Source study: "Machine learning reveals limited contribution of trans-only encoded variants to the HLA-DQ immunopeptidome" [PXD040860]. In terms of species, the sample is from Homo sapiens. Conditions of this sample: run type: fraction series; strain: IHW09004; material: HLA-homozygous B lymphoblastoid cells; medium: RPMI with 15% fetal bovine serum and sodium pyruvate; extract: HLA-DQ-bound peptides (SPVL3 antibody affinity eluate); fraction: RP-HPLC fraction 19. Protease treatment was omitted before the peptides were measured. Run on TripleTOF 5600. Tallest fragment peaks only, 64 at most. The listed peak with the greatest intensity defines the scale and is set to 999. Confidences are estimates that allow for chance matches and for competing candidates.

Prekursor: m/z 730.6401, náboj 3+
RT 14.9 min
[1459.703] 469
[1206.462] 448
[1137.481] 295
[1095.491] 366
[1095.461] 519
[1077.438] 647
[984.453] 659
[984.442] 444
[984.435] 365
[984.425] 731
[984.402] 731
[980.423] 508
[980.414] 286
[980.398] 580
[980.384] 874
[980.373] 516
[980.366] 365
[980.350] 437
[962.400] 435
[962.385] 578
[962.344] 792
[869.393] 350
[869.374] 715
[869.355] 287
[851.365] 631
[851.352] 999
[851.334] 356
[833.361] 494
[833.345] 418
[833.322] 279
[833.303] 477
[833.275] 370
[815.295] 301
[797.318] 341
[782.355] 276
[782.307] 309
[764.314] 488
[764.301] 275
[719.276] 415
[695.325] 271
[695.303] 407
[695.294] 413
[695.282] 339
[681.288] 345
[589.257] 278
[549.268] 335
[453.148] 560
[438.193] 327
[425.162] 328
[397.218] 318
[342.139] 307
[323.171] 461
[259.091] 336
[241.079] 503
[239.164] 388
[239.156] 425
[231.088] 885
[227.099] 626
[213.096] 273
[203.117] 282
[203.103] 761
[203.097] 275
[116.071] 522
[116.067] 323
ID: EEETETNFPEPPQDQESSP 0.90
Molecular formula: C91H132N22O41 | Theoretical neutral mass: 2188.8920 Da | Intensity explained: 29% | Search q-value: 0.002 | Protein: B-lymphocyte antigen CD20 (MS4A1, P11836) | Position in protein: 272-290 | Measured neutral mass: 2188.898 Da | Residues whose order the peaks leave open: E3-T6, P11-S17
Explained peaks:
| m/z | ion |
|---|---|
| 116.071 | y1 |
| 203.103 | y2 |
| 241.079 | b2-H2O |
| 259.091 | b2 |
| 323.171 | PPQ internal |
| 549.268 | PEPPQ internal |
| 695.303 | PPQDQE internal |
| 719.276 | b6 |
| 815.295 | b7-H2O |
| 833.322 | b7 |
| 869.355 | y8-H2O |
| 962.385 | b8-H2O |
| 980.384 | b8 |
| 984.425 | y9 |
| 1077.438 | b9 |
| 1095.461 | y10-H2O |
| 1206.462 | b10 |